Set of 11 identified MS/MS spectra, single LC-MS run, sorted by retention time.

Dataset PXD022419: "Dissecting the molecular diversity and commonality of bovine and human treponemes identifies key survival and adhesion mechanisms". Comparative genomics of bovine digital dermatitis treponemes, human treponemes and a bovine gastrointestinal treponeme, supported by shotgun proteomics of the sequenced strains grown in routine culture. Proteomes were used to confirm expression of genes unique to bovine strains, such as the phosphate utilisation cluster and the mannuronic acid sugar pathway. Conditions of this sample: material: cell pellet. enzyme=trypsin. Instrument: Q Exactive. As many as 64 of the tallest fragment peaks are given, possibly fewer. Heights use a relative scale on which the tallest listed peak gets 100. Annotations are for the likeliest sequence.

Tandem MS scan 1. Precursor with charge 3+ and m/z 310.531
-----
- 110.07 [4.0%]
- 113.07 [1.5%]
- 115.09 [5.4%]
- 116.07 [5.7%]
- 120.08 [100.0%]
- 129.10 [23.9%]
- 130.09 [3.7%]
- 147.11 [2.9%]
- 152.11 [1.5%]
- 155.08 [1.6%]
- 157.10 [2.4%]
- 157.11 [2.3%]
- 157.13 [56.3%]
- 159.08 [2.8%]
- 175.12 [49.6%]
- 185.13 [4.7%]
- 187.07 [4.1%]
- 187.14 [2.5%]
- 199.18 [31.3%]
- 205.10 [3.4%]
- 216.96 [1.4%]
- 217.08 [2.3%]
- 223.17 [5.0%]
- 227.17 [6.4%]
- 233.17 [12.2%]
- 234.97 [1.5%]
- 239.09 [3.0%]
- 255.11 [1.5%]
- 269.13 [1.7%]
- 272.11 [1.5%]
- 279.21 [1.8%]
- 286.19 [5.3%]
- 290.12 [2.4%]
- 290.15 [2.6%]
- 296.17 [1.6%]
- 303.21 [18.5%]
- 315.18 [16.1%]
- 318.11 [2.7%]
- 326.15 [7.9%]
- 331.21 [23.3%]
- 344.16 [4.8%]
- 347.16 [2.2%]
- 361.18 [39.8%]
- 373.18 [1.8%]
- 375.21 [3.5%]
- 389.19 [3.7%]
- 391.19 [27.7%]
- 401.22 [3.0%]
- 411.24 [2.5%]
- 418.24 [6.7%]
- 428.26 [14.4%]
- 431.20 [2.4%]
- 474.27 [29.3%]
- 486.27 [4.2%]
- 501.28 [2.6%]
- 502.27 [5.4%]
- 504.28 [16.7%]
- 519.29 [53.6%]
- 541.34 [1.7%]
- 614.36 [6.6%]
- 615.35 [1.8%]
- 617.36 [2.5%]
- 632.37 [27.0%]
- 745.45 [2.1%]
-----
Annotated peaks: 157.13: a2; 519.29: y4; 632.37: y5; 129.10: y1-18; 303.21: y2; 418.24: y3; 614.36: y5-18; 502.27: y4-17; 286.19: y2-17; 185.13: b2; 486.27: int(LTDR); 130.09: y1-17; 401.22: y3-17; 147.11: y1; 501.28: y4-18; 745.45: y6; 373.18: int(TDR); 152.11: y2^2
Suggested sequence: AILLTDRK
Conf.: very high
Also possible: none found
Modified residues: none
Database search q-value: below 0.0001

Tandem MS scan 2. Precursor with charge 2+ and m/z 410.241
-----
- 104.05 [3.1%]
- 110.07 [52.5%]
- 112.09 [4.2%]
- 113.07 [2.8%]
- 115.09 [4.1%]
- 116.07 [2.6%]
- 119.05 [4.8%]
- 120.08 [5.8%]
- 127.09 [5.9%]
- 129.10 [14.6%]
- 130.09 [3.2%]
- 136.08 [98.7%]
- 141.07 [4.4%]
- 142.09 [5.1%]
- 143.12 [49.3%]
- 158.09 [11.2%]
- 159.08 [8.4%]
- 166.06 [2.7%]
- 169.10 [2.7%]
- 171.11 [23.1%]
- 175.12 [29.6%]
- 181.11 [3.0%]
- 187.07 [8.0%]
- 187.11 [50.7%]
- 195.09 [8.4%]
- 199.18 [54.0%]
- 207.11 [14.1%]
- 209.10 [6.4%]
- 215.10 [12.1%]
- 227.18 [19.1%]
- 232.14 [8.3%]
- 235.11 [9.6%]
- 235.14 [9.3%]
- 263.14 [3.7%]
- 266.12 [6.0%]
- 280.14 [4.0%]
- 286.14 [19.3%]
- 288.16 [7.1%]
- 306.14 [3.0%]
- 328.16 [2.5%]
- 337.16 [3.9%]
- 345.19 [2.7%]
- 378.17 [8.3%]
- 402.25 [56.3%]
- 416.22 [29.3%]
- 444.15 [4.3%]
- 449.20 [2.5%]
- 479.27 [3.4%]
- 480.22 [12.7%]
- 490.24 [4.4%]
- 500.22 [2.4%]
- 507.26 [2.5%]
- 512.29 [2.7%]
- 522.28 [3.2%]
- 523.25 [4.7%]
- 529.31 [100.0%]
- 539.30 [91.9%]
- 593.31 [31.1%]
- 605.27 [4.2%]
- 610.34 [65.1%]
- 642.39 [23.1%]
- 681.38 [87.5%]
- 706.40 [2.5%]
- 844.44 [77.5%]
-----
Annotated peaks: 529.31: y5-64; 199.18: a2; 593.31: y5; 175.12: y1; 416.22: y4-64; 642.39: y6-64; 227.18: b2; 480.22: y4; 158.09: y1-17; 288.16: y5-18^2; 112.09: imm(R-17); 104.05: imm(M); 345.19: y6-17^2; 706.40: y6
Suggested sequence: ILLASM(+15.99)R
Conf.: high
Also possible: none found
Modified residues: oxidation on M6
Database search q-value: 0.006
Another precursor seems to contribute: VADVYAAHGIGR (3+, m/z 410.22): 171.11: b2; 232.14: y2; 286.14: b3; 402.25: y4; 539.30: y5; 610.34: y6; 681.38: y7; 844.44: y8

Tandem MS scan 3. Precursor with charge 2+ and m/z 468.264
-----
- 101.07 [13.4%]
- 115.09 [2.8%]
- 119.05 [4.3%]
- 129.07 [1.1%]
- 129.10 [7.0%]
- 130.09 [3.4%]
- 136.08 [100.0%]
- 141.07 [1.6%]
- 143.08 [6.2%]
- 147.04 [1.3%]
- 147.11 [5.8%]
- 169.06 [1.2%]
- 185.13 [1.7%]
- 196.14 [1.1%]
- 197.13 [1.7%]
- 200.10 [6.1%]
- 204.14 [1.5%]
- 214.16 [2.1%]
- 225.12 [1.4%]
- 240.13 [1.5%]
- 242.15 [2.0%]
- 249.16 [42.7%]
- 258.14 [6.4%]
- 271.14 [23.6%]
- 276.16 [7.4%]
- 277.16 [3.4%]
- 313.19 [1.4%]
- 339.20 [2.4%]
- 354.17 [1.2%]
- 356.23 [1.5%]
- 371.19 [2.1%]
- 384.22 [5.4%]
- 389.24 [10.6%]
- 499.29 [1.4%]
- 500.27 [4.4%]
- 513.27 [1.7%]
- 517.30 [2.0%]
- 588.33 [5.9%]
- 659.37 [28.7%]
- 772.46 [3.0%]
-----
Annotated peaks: 136.08: imm(Y); 249.16: a2; 659.37: y6; 271.14: int(AAQ); 389.24: y3; 276.16: y2; 129.10: y1-18; 258.14: y2-18; 143.08: int(AA); 200.10: int(AQ); 588.33: y5; 147.11: y1; 384.22: int(IAAQ); 500.27: y4-17; 277.16: b2; 130.09: y1-17; 772.46: y7; 115.09: int(AA-28); 214.16: int(QL-28); 371.19: int(QLE); 517.30: y4; 242.15: int(QL); 185.13: int(IA); 313.19: int(AQL); 499.29: y4-18
Suggested sequence: YIAAQLEK
Conf.: very high
Also possible: none found
Modified residues: none
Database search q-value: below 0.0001

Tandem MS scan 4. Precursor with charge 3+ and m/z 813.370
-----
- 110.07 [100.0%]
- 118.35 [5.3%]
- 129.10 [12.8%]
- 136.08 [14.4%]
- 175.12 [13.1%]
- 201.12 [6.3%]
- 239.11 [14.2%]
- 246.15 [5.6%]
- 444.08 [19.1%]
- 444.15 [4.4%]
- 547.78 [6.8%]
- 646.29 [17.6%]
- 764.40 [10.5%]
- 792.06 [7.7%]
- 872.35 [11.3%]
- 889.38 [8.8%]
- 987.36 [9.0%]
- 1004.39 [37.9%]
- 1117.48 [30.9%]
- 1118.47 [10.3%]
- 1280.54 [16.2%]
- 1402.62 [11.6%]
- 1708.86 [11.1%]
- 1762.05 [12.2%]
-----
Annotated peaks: 110.07: imm(H); 1004.39: y8; 1117.48: y9; 646.29: y5; 1280.54: y10; 136.08: imm(Y); 239.11: b2; 175.12: y1; 872.35: y7-17; 987.36: y8-17; 889.38: y7
Suggested sequence: HTQYSGKDLQYIDQDNNNER
Conf.: high
Also possible: none found
Modified residues: none
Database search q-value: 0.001

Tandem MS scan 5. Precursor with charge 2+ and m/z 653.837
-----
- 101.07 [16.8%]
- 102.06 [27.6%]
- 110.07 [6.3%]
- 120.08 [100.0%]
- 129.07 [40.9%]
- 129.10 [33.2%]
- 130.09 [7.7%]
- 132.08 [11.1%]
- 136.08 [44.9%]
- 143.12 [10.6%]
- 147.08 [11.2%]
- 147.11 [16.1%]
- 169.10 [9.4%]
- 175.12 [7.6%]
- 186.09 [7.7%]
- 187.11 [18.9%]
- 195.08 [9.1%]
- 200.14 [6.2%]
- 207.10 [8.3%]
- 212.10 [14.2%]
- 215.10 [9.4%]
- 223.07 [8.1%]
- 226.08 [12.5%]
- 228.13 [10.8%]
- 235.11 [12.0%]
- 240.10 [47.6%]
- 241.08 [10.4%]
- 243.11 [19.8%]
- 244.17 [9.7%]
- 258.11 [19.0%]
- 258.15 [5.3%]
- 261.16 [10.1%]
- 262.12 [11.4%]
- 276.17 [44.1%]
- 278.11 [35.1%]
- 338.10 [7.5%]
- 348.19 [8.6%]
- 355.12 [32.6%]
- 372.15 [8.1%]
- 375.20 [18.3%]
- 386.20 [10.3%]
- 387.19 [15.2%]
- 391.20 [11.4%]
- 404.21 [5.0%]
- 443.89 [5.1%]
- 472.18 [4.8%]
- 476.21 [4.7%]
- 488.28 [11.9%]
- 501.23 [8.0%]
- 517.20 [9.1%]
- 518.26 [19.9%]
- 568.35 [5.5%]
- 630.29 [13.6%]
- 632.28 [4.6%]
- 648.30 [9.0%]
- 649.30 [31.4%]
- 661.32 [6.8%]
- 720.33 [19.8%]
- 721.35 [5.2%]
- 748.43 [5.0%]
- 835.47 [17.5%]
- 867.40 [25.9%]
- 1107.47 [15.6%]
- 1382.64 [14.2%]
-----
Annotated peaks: 120.08: imm(F); 240.10: b2-18; 129.10: y1-18; 355.12: b3-18; 102.06: a1; 258.11: b2; 375.20: y3; 835.47: y7; 101.07: imm(Q); 147.11: y1; 488.28: y4; 241.08: b2-17; 261.16: y2; 348.19: int(SFI); 130.09: y1-17; 748.43: y6
Suggested sequence: EQDVSFIINNK
Conf.: very high
Also possible: none found
Modified residues: none
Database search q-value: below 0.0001
Another precursor seems to contribute: EQYNLANQEFAMNQEK (3+, m/z 652.97): 404.21: y3; 518.26: y4; 648.30: b5; 649.30: y5; 720.33: y6; 867.40: y7

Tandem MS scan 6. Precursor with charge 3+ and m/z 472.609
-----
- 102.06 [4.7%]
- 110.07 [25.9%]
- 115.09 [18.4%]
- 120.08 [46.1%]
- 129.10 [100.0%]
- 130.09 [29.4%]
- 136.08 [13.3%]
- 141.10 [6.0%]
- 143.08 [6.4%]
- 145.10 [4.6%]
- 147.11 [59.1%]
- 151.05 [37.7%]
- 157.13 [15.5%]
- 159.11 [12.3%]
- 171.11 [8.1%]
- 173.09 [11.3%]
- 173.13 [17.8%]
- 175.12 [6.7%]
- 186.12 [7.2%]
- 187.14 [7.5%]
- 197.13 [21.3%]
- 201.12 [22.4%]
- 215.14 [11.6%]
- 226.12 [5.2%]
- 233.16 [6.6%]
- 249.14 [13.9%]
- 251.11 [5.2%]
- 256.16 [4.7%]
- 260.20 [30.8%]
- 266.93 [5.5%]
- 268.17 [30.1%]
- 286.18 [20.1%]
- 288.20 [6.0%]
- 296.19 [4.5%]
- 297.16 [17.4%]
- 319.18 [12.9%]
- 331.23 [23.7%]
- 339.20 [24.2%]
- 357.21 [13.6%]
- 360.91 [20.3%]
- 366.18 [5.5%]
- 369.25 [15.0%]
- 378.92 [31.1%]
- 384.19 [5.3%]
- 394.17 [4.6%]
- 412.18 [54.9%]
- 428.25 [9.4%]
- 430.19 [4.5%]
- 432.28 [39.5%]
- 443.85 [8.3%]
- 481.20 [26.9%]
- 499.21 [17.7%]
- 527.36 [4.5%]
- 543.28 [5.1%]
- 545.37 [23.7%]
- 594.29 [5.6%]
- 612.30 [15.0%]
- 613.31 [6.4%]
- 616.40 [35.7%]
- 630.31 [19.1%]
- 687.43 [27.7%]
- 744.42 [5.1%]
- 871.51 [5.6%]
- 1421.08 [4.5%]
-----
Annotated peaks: 129.10: y1-18; 147.11: y1; 412.18: b4-18; 432.28: y4; 616.40: y6; 260.20: y2; 268.17: int(ALT-18); 130.09: y1-17; 687.43: y7; 331.23: y3; 545.37: y5; 286.18: int(ALT); 630.31: b6; 297.16: b3-18; 612.30: b6-18; 357.21: int(KDI); 543.28: b5; 102.06: a1; 256.16: int(AAL); 527.36: y5-18; 430.19: b4
Suggested sequence: EGKDISVAALTALK
Conf.: very high
Also possible: none found
Modified residues: none
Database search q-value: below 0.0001

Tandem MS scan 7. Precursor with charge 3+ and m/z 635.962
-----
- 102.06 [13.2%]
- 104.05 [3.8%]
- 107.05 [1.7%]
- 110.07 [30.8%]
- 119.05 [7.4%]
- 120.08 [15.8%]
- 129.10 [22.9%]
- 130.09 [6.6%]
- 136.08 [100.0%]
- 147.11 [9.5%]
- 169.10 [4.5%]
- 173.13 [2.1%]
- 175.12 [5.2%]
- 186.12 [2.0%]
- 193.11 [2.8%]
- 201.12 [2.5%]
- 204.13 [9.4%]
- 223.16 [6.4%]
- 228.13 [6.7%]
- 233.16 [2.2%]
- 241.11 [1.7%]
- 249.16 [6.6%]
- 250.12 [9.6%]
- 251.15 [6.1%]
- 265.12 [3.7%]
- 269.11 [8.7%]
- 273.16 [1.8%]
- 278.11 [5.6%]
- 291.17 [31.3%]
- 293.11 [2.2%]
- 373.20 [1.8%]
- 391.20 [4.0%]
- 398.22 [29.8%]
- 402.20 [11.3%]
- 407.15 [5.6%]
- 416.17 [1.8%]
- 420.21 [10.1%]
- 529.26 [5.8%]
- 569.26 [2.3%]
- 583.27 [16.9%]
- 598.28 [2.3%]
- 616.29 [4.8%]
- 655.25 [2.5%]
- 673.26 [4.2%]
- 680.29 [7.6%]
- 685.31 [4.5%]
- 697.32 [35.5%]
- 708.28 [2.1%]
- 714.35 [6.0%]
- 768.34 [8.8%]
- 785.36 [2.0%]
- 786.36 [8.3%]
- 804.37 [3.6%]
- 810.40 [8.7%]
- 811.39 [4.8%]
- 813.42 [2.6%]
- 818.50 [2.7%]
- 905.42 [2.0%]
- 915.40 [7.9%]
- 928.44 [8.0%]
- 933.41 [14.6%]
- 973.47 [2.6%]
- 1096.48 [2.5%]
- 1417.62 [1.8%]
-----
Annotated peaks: 136.08: imm(Y); 697.32: y6; 291.17: y3; 110.07: imm(H); 398.22: b3; 129.10: y1-18; 583.27: y5; 120.08: imm(F); 933.41: b8; 102.06: imm(E); 402.20: y4-18; 420.21: y4; 250.12: int(NY-28); 147.11: y1; 204.13: y2; 810.40: y7; 269.11: int(HM); 786.36: b7-18; 915.40: b8-18; 680.29: y6-17; 228.13: int(LN); 130.09: y1-17; 529.26: b4; 278.11: int(NY); 407.15: int(NYE); 616.29: b5; 685.31: b6-18; 391.20: int(YLN); 104.05: imm(M); 265.12: int(EY-28); 804.37: b7; 973.47: y8; 1096.48: b9; 598.28: b5-18; 293.11: int(EY); 233.16: a2; 905.42: a8; 186.12: y2-18; 273.16: y3-18; 416.17: int(FHM); 241.11: int(HM-28)
Suggested sequence: LFHMSSTEYLNYESGK
Conf.: very high
Also possible: none found
Modified residues: none
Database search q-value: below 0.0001

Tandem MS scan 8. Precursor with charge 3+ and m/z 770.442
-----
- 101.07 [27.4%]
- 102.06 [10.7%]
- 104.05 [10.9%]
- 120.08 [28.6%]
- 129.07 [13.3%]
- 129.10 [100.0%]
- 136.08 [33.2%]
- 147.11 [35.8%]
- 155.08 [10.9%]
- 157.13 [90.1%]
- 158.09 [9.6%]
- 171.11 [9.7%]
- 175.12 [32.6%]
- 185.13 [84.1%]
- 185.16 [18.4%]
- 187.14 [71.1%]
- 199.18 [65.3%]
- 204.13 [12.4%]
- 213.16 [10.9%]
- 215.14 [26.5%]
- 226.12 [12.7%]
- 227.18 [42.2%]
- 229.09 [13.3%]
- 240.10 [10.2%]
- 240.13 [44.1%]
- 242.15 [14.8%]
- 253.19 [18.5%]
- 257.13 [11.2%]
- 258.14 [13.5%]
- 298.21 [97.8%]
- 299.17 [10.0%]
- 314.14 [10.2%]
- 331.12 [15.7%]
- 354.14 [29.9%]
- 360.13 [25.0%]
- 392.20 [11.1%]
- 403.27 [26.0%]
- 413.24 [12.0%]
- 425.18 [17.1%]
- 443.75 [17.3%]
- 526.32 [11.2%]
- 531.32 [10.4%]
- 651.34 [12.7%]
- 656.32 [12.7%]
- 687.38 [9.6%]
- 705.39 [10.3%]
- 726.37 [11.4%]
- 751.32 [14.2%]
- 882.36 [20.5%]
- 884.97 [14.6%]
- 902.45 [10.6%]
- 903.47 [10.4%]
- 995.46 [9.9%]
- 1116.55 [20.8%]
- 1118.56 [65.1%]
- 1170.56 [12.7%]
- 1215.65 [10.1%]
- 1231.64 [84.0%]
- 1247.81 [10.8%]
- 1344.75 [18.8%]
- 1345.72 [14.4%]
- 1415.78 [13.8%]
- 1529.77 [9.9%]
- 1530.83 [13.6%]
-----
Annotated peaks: 129.10: y1-18; 298.21: b3; 157.13: a2; 185.13: b2; 1231.64: y11; 1118.56: y10; 147.11: y1; 101.07: imm(Q); 403.27: y4; 1344.75: y12; 884.97: y16-17^2; 1415.78: y13; 257.13: int(QGA); 102.06: imm(E); 531.32: y5; 314.14: int(QNA); 299.17: int(NAI)
Suggested sequence: ALILLQQNAILSEEELQGAKK
Conf.: high
Also possible: none found
Modified residues: none
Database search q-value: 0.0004

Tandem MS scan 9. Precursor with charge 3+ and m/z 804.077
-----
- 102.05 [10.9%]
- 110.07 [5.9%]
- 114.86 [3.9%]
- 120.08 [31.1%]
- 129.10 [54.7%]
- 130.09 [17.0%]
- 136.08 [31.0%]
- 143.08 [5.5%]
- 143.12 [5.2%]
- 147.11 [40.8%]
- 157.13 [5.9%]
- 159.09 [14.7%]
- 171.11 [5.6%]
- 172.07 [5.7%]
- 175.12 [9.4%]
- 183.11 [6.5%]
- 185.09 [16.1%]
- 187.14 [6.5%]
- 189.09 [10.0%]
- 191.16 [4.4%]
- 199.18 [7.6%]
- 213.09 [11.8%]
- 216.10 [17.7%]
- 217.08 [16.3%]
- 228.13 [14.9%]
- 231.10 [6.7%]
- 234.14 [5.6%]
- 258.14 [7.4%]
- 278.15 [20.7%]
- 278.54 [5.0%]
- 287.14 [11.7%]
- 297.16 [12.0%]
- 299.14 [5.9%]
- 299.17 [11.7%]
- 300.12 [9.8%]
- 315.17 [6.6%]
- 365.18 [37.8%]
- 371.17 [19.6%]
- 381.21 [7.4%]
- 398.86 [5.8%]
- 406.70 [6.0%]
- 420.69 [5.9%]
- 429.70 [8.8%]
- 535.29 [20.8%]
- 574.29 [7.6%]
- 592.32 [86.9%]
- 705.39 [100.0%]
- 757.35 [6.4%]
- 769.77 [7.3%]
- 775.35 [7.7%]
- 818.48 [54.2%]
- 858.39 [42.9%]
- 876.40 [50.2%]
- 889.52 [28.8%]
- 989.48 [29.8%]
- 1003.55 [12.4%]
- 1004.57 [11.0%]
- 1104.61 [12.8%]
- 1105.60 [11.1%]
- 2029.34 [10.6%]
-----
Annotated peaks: 705.39: y7; 592.32: y6; 129.10: y1-18; 818.48: y8; 876.40: b10; 858.39: b10-18; 147.11: y1; 365.18: y3; 989.48: b11; 889.52: y9; 535.29: y5; 278.15: y2; 216.10: int(TN); 130.09: y1-17; 217.08: int(SE); 228.13: int(LGG); 1104.61: y11; 1003.55: y10; 213.09: int(TE-18); 299.17: int(NAI); 287.14: int(TNA); 102.05: imm(E); 189.09: int(ST); 429.70: b10-18^2; 775.35: b9; 574.29: b6; 258.14: int(GLS); 231.10: int(TE); 315.17: int(GGLS); 757.35: b9-18; 171.11: int(LG); 143.12: int(LG-28)
Suggested sequence: KTEGSAGGSTISETTNAILGGLSMK
Conf.: very high
Also possible: none found
Modified residues: none
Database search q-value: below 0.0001

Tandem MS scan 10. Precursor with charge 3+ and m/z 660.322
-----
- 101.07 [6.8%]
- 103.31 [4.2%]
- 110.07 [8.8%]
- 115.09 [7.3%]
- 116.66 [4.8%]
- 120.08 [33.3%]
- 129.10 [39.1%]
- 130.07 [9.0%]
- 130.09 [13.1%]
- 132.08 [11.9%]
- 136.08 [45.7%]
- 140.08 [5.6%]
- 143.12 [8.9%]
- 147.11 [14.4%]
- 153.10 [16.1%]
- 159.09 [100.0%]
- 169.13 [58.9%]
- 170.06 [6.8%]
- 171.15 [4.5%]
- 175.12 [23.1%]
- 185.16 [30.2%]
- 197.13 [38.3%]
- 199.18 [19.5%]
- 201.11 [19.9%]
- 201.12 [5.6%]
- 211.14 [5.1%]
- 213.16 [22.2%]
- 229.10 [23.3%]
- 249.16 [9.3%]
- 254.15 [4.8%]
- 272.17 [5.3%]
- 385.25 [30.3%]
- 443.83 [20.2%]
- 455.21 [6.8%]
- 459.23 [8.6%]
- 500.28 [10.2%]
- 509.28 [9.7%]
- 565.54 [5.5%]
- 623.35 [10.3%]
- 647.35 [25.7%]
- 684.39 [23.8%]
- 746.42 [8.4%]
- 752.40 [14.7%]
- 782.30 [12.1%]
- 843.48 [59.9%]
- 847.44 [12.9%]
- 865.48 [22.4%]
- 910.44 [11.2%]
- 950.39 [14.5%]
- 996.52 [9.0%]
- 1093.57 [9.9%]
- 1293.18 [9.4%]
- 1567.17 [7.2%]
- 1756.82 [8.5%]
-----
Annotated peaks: 159.09: imm(W); 843.48: y7; 120.08: imm(F); 385.25: y3; 647.35: y5; 175.12: y1; 950.39: b9; 782.30: b7; 500.28: y4; 110.07: imm(H); 459.23: int(PVFD); 746.42: y6; 455.21: b4; 272.17: y2; 254.15: b3-64
Suggested sequence: M(+15.99)AVHPDDPAWPVFDIPR
Conf.: very high
Also possible: none found
Modified residues: oxidation on M1
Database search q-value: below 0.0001
Another precursor seems to contribute: IIPMIETAYLR (2+, m/z 660.37): 623.35: y5; 752.40: y6; 865.48: y7; 996.52: y8; 1093.57: y9

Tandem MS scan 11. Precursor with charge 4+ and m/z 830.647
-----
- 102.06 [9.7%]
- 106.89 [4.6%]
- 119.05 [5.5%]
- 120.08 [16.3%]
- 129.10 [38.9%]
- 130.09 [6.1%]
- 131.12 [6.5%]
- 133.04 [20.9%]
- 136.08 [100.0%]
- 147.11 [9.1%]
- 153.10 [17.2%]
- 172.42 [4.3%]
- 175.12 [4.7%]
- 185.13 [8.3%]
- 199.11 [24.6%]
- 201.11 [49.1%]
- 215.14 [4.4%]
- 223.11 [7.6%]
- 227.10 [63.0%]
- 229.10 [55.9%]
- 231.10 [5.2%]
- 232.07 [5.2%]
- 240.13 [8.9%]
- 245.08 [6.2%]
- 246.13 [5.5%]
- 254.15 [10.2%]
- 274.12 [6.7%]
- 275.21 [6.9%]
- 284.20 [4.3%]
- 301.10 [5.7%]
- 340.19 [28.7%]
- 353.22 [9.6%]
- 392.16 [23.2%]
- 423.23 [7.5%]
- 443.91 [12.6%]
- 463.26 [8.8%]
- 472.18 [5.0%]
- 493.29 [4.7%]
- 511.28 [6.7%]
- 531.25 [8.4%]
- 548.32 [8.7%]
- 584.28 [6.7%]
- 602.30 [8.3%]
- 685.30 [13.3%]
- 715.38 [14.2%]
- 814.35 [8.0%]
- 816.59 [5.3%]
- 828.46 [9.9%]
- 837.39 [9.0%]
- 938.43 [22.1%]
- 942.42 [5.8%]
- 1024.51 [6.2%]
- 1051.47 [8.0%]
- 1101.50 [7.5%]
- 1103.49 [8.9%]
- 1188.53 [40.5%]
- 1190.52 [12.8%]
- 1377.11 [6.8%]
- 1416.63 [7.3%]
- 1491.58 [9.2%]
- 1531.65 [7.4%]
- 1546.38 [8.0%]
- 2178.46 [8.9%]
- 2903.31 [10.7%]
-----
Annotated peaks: 136.08: imm(Y); 1188.53: y9; 129.10: y1-18; 340.19: int(PEL); 392.16: int(PMY); 938.43: y7; 133.04: imm(C(cam)); 715.38: b7; 685.30: int(PELTED); 828.46: b8; 102.06: imm(E); 147.11: y1; 837.39: y6; 548.32: y4; 531.25: b5; 1101.50: y8; 1531.65: y12; 1416.63: y11; 275.21: y2; 274.12: b2; 130.09: y1-17; 246.13: a2; 284.20: int(VLA)
Suggested sequence: LC(+57.02)ASVLALPMYPELTEDEVSYTC(+57.02)EC(+57.02)IKK
Conf.: high
Also possible: none found
Modified residues: carbamidomethylation on C2, carbamidomethylation on C23 and carbamidomethylation on C25
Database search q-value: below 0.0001